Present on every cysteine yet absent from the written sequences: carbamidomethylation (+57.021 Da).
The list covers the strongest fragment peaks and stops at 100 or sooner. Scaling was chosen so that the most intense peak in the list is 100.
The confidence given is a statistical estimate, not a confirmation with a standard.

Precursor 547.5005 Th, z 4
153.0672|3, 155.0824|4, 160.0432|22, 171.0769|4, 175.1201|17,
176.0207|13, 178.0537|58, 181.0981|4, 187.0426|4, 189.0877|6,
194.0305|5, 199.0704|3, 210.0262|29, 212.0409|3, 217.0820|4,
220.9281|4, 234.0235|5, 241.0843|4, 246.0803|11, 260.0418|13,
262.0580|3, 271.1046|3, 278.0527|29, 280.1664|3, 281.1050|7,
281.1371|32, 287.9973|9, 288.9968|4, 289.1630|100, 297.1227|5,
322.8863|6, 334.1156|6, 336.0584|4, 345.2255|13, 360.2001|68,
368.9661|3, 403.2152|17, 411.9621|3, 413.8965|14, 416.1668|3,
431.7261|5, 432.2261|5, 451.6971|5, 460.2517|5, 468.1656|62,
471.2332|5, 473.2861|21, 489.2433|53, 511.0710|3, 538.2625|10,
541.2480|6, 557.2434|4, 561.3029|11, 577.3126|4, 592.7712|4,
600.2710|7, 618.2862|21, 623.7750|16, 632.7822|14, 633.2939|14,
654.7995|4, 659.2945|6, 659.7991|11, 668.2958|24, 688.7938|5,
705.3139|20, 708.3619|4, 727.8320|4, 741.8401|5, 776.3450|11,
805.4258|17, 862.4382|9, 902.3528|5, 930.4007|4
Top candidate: IW[Dioxidation]VHNCHIGDAFSEEANR (0.35)
Neutral mass: 2185.973 Da
Fragment matches:
y1 175.1201
y2 289.1630
y3 360.2001
y4-H2O 471.2332
y4 489.2433
y5-H2O 600.2710
y5 618.2862
b10-H2O(2+) 623.7750
b10(2+) 632.7822
b11-H2O(2+) 659.2945
b11(2+) 668.2958
y6 705.3139
b12(2+) 741.8401
b13-H2O(2+) 776.3450

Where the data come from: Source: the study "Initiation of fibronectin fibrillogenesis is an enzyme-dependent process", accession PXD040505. Material from Homo sapiens was analysed. For digestion, trypsin was used. Acquired with HCD fragmentation.